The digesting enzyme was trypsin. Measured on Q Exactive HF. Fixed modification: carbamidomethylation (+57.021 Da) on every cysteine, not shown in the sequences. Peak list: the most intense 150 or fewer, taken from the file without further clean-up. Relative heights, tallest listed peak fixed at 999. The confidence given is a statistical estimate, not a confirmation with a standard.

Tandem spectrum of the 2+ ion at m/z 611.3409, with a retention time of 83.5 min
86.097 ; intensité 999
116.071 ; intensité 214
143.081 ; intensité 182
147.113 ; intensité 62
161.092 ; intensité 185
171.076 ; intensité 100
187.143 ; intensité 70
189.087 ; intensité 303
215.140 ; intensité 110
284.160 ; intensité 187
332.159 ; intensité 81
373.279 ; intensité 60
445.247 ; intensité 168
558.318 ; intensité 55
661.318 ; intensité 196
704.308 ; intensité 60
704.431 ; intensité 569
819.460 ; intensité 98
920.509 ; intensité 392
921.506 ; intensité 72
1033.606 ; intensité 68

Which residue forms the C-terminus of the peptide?
K, lysine.

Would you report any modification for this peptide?
Nope.

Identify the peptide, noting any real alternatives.
STITDPYALLK (0.99)

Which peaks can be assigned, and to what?
86.097 -> imm L/I; 147.113 -> y1; 161.092 -> a2; 171.076 -> b2-H2O; 187.143 -> internal TI-CO; 189.087 -> b2; 215.140 -> internal TI; 284.160 -> b3-H2O; 332.159 -> internal PYA; 373.279 -> y3; 445.247 -> internal PYAL; 704.431 -> y6; 819.460 -> y7; 920.509 -> y8; 921.506 -> y8+i; 1033.606 -> y9

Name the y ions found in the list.
y1, y3, y6, y7, y8 and y9.

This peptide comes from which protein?
Adenylosuccinate lyase (RSA3_15370, A0A147F463, Microbacterium testaceum), residues 400 to 410; the same sequence is also encoded elsewhere (other genes: 2).